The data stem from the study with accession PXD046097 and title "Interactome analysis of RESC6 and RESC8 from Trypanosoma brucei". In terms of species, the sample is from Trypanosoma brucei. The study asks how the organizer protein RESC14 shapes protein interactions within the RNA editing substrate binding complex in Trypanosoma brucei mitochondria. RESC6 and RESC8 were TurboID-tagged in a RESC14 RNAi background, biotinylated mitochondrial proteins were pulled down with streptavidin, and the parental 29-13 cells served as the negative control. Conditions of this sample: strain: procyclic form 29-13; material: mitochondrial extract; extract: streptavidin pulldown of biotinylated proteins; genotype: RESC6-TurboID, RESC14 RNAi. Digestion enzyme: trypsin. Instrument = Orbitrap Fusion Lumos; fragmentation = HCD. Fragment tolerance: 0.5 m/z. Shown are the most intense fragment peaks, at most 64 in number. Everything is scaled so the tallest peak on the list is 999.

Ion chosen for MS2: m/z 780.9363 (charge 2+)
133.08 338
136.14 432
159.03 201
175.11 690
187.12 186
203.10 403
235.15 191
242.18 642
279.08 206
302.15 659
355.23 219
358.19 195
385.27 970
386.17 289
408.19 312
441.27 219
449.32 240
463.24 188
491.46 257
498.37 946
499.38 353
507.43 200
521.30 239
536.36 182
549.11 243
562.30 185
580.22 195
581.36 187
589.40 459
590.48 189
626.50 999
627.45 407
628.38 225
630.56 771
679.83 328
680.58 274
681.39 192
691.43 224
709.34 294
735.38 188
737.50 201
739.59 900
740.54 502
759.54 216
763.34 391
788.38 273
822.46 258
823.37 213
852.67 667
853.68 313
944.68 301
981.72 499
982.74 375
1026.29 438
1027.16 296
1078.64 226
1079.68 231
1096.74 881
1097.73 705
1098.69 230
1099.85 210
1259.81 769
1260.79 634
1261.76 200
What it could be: {"SDVYDELLKLPLR": "99%"}
Mods: none; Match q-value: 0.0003; Protein: Uncharacterized protein (Tb05.27M3.100, Q57Z82); Location: 76-88
Interpreted peaks:
* 385.27 = y3
* 498.37 = y4
* 626.50 = y5
* 739.59 = y6
* 852.67 = y7
* 981.72 = y8
* 491.46 = y8^2
* 1096.74 = y9
* 549.11 = y9^2
* 1259.81 = y10
* 630.56 = y10^2
* 737.50 = y12^2
* 203.10 = b2
* 302.15 = b3
* 580.22 = b5
* 709.34 = b6
* 822.46 = b7
* 1078.64 = y9-H2O
* 1079.68 = y9-NH3
* 562.30 = b5-H2O
* 175.11 = a2 or y1
* 136.14 = immonium Y
* 386.17 = y3 iso1
* 499.38 = y4 iso1
* 627.45 = y5 iso1
* 740.54 = y6 iso1
* 853.68 = y7 iso1
* 982.74 = y8 iso1
* 1097.73 = y9 iso1
* 1260.79 = y10 iso1